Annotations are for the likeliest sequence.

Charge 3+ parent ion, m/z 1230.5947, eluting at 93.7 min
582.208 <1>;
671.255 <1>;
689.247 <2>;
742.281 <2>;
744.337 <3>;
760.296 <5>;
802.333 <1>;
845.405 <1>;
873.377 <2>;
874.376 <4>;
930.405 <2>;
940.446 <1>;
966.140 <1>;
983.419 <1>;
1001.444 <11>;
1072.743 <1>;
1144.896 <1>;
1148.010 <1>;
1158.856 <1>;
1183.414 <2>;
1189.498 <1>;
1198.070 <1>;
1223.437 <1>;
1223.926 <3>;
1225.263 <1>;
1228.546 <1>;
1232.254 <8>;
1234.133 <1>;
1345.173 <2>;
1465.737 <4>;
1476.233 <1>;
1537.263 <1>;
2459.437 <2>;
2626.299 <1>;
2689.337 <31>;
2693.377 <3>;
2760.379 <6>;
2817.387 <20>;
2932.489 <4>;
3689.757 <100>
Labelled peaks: 940.446 [y10], 2689.337 [y27], 1345.173 [y27^2], 2760.379 [y28], 2817.387 [y29], 1465.737 [y30^2], 760.296 [b7], 873.377 [b8], 930.405 [b9], 1001.444 [b10], 671.255 [b6-H2O], 742.281 [b7-H2O], 983.419 [b10-H2O], 3689.757 [p]
Proposed peptide: EEETEAAIGAPPTATEGPETKPVLM[Oxidation]ALAEGPGAEGPR
Estimated probability: 60%
Neutral mass: 3688.762 Da

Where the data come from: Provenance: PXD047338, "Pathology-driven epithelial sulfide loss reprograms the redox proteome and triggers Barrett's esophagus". Sample organism: Homo sapiens. Experimental condition: material: esophageal biopsy. Proteins were proteolysed with trypsin. MS/MS acquired on timsTOF Pro 2.